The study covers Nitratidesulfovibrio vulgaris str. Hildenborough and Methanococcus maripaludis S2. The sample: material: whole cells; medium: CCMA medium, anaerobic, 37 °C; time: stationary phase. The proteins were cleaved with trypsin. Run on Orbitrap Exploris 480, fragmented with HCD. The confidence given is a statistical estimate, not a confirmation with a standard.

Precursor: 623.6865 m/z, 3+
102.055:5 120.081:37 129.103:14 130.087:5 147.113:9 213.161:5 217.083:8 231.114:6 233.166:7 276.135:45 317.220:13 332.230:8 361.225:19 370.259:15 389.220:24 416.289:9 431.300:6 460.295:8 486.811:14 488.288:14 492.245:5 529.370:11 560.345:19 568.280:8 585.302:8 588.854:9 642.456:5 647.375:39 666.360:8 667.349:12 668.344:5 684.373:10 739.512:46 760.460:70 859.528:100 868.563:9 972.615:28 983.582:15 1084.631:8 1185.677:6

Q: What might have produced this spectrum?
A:
#1 QGKAEAVTTDEPILVGLK | 99%

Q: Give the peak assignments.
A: [(102.06, "imm(E)"), (129.10, "y1-H2O"), (130.09, "y1-NH3"), (147.11, "y1"), (317.22, "y3"), (370.26, "y7 2+"), (416.29, "y4"), (492.25, "b10-H2O 2+"), (529.37, "y5"), (568.28, "b6-NH3"), (585.30, "b6"), (642.46, "y6"), (666.36, "b7-H2O"), (667.35, "b7-NH3"), (684.37, "b7"), (739.51, "y7"), (868.56, "y8"), (983.58, "y9"), (1084.63, "y10"), (1185.68, "y11")]
Further peaks fit a co-eluting peptide: AGFIVLSEVGKK, charge 2, m/z 624.38; its peaks: b3 276.14, y3 332.23, b4 389.22, y4 431.30, b5 488.29, y5 560.35, y6 647.38, y7 760.46, y8 859.53, y9 972.62